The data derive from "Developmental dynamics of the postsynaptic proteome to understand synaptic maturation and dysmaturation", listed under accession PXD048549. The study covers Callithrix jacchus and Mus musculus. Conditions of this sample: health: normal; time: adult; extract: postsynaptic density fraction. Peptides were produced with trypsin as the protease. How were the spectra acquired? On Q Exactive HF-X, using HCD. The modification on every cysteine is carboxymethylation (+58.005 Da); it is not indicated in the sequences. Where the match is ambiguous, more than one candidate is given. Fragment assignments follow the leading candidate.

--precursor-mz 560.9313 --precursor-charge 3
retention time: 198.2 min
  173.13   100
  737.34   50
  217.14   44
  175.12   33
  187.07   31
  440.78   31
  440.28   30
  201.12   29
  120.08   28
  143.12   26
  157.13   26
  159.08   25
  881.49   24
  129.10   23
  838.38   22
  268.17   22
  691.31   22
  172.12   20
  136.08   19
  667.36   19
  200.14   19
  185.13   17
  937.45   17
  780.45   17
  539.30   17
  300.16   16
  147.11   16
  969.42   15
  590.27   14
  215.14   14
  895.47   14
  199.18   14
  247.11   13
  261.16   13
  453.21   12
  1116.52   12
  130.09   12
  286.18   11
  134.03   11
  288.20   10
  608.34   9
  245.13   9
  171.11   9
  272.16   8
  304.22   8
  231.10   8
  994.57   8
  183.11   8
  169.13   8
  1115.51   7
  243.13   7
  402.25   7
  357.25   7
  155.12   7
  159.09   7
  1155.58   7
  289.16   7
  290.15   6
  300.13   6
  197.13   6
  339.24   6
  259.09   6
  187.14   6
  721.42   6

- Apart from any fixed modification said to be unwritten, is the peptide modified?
  No modifications to list.

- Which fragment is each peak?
  175.12 -> y1; 290.15 -> y2; 453.21 -> y3; 590.27 -> y4; 691.31 -> y5; 838.38 -> y6; 969.42 -> y7; 187.07 -> b2; 159.08 -> a2; 272.16 -> a3; 300.13 -> internal GNQ; 120.08 -> imm F; 136.08 -> imm Y

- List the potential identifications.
  DAILGNQMFTHYDR
ID confidence: 99%

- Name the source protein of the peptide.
  Clathrin heavy chain 1 (Cltc, Q68FD5, Mus musculus), residues 597 to 610 (other genes whose proteins hold it: 3).

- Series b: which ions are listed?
  b2.

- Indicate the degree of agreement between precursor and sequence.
  We calculate m/z 560.9315, so the error is -0.3 ppm.